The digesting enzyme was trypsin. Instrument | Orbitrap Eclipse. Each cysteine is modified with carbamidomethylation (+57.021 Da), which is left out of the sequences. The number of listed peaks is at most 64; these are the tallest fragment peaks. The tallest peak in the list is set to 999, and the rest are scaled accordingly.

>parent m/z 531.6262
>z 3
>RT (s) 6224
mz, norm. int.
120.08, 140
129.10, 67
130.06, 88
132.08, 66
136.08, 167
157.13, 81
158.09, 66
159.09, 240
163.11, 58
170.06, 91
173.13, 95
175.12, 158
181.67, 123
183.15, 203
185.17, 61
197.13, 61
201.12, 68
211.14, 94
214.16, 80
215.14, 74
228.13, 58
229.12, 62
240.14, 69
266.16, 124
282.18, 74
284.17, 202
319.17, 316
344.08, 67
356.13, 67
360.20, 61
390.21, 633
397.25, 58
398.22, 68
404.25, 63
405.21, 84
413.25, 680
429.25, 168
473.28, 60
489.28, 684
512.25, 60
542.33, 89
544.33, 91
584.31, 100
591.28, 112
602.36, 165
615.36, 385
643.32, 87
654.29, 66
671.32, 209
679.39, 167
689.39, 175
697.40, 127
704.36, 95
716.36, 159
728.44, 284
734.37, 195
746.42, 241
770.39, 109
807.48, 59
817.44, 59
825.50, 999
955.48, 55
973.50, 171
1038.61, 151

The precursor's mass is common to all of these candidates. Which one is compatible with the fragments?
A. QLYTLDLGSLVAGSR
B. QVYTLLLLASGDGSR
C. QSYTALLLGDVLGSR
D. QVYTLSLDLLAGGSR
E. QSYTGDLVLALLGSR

Final answer: A, QLYTLDLGSLVAGSR. The counts of b and y ions that match are 9 for A, 3 for B, 4 for C, 3 for D and 3 for E.

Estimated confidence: near certain, 99%
Matched peaks:
489.28  y5
390.21  y4
319.17  y3
746.42  y8
734.37  b6
689.39  y7
973.50  b9-H2O
136.08  immonium Y
602.36  y6
716.36  b6-H2O
175.12  y1
405.21  b3
214.16  a2
158.09  y1-NH3
228.13  internal-VAG
Probable second peptide in the scan: WADALGGVPLAFIHK, charge 3, m/z 532.30; its peaks: y2 284.17, y3 397.25, y4 544.33, y5 615.36, b7 671.32, b8 770.39, y7 825.50, y10 1038.61